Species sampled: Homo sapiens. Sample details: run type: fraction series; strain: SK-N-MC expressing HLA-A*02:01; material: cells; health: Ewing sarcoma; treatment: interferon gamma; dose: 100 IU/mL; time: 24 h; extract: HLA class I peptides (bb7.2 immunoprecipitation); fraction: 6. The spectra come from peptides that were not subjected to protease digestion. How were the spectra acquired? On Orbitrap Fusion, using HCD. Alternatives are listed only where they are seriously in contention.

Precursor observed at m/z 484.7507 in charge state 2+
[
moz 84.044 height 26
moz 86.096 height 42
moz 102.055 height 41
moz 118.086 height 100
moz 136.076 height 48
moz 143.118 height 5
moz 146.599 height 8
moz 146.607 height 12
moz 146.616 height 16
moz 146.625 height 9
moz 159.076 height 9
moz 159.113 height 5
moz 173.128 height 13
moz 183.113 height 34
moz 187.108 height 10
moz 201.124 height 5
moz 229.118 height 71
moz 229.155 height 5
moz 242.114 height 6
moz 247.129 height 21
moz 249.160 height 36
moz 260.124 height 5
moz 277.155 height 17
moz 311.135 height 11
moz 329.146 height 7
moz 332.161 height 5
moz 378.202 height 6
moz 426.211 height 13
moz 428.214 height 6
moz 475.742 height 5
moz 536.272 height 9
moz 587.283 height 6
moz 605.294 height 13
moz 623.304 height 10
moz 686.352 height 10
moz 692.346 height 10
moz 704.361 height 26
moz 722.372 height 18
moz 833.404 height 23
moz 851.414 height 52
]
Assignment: YITGTSVEV, 99%
Mods: none
Formula: C43H69N9O16
Monoisotopic mass: 967.4862 Da
Cleavages seen: 6 of 8
Organism: Homo sapiens
Annotation:
[
moz 84.044 height 26 ann imm(E-H2O)
moz 86.096 height 42 ann imm(L/I)
moz 102.055 height 41 ann imm(E)
moz 118.086 height 100 ann y1
moz 136.076 height 48 ann imm(Y)
moz 143.118 height 5 ann n/a
moz 146.599 height 8 ann n/a
moz 146.607 height 12 ann n/a
moz 146.616 height 16 ann n/a
moz 146.625 height 9 ann n/a
moz 159.076 height 9 ann internal TG
moz 159.113 height 5 ann internal SV-CO
moz 173.128 height 13 ann n/a
moz 183.113 height 34 ann n/a
moz 187.108 height 10 ann internal SV
moz 201.124 height 5 ann n/a
moz 229.118 height 71 ann y2-H2O
moz 229.155 height 5 ann n/a
moz 242.114 height 6 ann internal TGT-H2O
moz 247.129 height 21 ann y2
moz 249.160 height 36 ann a2
moz 260.124 height 5 ann internal TGT
moz 277.155 height 17 ann b2
moz 311.135 height 11 ann n/a
moz 329.146 height 7 ann n/a
moz 332.161 height 5 ann n/a
moz 378.202 height 6 ann b3
moz 426.211 height 13 ann n/a
moz 428.214 height 6 ann n/a
moz 475.742 height 5 ann precursor-H2O++
moz 536.272 height 9 ann b5
moz 587.283 height 6 ann n/a
moz 605.294 height 13 ann b6-H2O
moz 623.304 height 10 ann b6
moz 686.352 height 10 ann n/a
moz 692.346 height 10 ann y7
moz 704.361 height 26 ann b7-H2O
moz 722.372 height 18 ann b7
moz 833.404 height 23 ann b8-H2O
moz 851.414 height 52 ann b8
]